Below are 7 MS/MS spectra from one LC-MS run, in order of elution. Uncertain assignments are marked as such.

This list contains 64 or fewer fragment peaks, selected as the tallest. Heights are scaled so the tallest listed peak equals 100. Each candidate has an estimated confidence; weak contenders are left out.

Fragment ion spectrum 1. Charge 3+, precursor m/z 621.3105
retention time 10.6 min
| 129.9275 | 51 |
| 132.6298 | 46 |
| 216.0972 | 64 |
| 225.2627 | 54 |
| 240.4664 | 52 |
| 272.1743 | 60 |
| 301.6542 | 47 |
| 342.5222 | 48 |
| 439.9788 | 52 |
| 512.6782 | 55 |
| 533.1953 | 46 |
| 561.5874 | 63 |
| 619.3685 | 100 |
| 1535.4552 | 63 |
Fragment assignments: 216.0972: b2, 272.1743: y2, 619.3685: y5
Interpretation: SQEPKSQESNQPLHPR
Probability: 0.60
Not ruled out: other (confidence 0.40)
Neutral mass: 1860.910 Da

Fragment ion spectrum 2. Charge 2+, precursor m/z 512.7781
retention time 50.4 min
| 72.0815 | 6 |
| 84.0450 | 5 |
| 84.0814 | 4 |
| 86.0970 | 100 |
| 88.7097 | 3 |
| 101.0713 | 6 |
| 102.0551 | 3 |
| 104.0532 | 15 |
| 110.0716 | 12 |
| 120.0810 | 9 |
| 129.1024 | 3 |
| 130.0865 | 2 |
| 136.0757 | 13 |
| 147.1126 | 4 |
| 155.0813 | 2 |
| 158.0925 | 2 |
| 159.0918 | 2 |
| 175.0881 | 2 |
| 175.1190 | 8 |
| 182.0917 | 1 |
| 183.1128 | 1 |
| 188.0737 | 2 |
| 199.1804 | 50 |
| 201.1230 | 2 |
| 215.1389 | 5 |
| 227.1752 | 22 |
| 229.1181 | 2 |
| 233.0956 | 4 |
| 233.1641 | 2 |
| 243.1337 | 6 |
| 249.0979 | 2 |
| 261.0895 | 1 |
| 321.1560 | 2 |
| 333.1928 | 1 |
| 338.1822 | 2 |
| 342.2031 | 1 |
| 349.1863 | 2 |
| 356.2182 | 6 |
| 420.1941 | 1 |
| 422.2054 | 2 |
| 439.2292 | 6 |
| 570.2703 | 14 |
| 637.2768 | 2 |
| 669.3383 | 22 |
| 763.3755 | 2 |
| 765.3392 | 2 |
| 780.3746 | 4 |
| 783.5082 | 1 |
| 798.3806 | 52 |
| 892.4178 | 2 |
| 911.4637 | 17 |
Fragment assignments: no assignments
Interpretation: no peptide assigned
Neutral mass: 1023.542 Da

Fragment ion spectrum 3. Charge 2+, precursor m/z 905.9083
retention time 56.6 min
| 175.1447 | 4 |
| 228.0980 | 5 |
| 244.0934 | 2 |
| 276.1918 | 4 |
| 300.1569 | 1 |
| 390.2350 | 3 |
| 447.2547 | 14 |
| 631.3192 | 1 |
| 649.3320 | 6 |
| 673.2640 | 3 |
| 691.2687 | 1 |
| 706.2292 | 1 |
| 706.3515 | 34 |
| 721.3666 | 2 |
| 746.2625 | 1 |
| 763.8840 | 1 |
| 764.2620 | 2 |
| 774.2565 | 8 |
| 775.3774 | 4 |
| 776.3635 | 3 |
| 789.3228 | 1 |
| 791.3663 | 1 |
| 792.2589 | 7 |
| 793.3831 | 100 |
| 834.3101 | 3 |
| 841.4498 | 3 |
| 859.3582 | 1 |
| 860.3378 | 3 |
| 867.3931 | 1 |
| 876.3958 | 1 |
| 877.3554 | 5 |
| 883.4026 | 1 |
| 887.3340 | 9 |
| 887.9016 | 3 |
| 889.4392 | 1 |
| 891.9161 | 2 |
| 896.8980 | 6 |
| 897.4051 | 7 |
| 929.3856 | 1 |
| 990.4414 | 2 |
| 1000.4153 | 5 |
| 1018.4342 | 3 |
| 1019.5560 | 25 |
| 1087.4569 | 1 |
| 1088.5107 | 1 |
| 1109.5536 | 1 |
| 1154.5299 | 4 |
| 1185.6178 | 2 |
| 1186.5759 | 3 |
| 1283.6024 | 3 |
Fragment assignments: no assignments
Interpretation: not identified
Neutral mass: 1809.802 Da

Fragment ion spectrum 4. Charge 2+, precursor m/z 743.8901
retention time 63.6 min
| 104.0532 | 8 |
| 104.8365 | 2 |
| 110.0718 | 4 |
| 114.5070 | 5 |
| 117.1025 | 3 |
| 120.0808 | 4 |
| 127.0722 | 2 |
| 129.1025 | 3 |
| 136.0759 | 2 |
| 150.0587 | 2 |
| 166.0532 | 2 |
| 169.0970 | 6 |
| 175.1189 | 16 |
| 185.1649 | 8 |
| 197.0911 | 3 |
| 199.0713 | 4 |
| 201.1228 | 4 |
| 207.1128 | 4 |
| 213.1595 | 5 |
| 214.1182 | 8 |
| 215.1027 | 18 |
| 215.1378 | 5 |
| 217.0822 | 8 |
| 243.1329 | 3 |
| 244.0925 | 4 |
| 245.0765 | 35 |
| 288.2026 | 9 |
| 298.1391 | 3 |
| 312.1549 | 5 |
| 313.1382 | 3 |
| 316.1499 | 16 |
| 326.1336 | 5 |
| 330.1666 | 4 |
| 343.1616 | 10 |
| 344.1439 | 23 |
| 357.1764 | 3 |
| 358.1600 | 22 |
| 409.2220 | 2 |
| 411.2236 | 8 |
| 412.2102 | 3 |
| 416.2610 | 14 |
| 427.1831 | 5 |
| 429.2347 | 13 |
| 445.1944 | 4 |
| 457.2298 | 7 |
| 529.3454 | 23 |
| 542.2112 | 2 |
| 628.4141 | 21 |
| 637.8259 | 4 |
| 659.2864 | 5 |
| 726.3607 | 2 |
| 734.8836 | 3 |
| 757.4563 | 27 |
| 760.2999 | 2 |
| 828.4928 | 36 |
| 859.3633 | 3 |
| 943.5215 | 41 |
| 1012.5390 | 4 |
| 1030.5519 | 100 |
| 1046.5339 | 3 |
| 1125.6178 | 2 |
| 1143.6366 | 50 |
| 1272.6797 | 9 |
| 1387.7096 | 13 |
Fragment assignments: no assignments
Interpretation: unidentified
Neutral mass: 1485.766 Da

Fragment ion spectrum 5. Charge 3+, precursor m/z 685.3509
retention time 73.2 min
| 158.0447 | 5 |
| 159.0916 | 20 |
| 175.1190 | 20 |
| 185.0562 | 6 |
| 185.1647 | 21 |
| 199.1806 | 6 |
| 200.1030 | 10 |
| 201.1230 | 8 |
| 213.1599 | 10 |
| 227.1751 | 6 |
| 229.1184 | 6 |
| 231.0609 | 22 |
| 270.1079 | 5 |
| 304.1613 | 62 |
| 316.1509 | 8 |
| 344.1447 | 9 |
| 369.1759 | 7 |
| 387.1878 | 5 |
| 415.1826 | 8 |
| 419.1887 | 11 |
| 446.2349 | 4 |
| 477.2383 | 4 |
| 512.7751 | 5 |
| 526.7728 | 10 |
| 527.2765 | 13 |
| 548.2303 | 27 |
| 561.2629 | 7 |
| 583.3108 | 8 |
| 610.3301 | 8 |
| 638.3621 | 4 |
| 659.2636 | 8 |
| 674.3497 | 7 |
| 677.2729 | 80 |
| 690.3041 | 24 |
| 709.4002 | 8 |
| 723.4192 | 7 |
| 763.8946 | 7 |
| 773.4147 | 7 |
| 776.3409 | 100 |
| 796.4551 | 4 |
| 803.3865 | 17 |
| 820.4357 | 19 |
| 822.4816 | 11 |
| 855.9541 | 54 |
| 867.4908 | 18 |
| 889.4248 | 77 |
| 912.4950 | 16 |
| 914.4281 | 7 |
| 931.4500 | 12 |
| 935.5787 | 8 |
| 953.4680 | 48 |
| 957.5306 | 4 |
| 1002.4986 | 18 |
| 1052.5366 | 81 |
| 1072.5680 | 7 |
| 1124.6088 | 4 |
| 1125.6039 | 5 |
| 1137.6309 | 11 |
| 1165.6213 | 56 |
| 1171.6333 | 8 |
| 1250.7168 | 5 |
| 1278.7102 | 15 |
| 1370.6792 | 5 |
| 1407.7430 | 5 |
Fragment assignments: 175.1190: y1, 185.1647: internal-VI-CO, 199.1806: internal-IL-CO, 201.1230: internal-DI-CO, 213.1599: internal-VI, 227.1751: internal-IL, 229.1184: internal-DI, 270.1079: internal-PGD, 304.1613: y2, 369.1759: internal-PGDV, 419.1887: y3, 527.2765: b5, 548.2303: y4, 659.2636: y5-H2O, 677.2729: y5, 763.8946: y13^2, 776.3409: y6, 820.4357: y14^2, 855.9541: y15^2, 889.4248: y7, 912.4950: y16^2, 1370.6792: y12
Interpretation: NDIALRPGDVILVEEDER isolated at M+1
Probability: 0.90
Not ruled out: none
Calculated mass: 2052.0487 Da; Neutral mass: 2053.031 Da (M+1 peak)

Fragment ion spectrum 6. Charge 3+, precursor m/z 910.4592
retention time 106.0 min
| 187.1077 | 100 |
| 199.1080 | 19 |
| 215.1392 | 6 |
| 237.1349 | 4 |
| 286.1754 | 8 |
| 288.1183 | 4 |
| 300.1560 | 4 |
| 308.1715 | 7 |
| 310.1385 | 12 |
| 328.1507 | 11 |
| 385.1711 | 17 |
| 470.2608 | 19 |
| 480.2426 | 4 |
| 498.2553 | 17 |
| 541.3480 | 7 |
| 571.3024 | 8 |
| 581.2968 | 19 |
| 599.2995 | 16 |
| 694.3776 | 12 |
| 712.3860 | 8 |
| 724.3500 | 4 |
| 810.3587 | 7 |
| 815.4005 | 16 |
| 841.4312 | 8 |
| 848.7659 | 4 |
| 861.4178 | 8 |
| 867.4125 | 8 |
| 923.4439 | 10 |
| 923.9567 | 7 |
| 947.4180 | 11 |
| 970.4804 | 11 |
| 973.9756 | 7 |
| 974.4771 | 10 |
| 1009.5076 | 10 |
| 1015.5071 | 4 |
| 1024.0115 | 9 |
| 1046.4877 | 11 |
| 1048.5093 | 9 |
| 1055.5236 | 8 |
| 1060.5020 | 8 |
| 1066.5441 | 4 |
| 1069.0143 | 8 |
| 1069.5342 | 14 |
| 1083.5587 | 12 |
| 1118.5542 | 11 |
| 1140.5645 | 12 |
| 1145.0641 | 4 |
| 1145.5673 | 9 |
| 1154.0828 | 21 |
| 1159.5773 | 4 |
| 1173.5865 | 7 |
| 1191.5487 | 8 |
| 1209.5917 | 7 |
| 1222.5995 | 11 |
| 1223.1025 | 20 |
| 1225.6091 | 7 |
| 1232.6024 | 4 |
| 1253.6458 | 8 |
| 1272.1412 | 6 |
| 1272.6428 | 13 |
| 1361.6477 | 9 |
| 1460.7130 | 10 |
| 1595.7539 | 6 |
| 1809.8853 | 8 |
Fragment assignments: no assignments
Interpretation: no peptide assigned
Neutral mass: 2728.356 Da

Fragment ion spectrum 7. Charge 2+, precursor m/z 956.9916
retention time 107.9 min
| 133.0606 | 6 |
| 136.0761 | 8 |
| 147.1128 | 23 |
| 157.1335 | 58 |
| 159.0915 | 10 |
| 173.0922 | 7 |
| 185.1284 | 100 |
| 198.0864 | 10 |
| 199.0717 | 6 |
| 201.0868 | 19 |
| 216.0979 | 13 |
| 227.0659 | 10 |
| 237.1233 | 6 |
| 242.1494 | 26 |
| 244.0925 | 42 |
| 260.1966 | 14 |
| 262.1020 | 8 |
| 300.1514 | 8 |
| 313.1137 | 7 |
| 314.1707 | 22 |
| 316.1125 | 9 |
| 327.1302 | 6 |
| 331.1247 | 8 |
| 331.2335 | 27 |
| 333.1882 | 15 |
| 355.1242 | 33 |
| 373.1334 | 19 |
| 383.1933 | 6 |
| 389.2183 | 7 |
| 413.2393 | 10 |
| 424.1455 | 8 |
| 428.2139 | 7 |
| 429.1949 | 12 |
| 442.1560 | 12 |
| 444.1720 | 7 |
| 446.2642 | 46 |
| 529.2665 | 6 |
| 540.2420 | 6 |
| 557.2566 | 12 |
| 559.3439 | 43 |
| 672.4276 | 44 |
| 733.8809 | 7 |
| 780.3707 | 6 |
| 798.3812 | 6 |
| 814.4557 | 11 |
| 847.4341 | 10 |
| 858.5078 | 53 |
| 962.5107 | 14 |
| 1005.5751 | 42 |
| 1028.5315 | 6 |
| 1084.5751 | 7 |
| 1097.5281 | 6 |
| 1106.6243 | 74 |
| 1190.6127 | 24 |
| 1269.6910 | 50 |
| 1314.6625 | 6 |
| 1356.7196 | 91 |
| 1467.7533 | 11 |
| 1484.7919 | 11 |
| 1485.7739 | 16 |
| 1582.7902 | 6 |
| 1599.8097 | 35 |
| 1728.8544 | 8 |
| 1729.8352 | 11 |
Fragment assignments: no assignments
Interpretation: unknown
Neutral mass: 1911.969 Da
Part of the spectrum fits: LAENQSYTFWLLDAIK (2+), giving 147.1128: y1, 185.1284: b2, 260.1966: y2, 314.1707: b3, 331.2335: y3, 428.2139: b4, 446.2642: y4, 559.3439: y5, 672.4276: y6, 858.5078: y7, 1005.5751: y8, 1106.6243: y9, 1269.6910: y10, 1356.7196: y11

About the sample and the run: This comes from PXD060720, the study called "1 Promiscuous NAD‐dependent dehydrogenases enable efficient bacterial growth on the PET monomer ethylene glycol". The sample was sourced from Paracoccus denitrificans SD1. Sample conditions: material: cells. Digestion enzyme: trypsin. The instrument in this experiment was Orbitrap Exploris 480; ions were fragmented by HCD.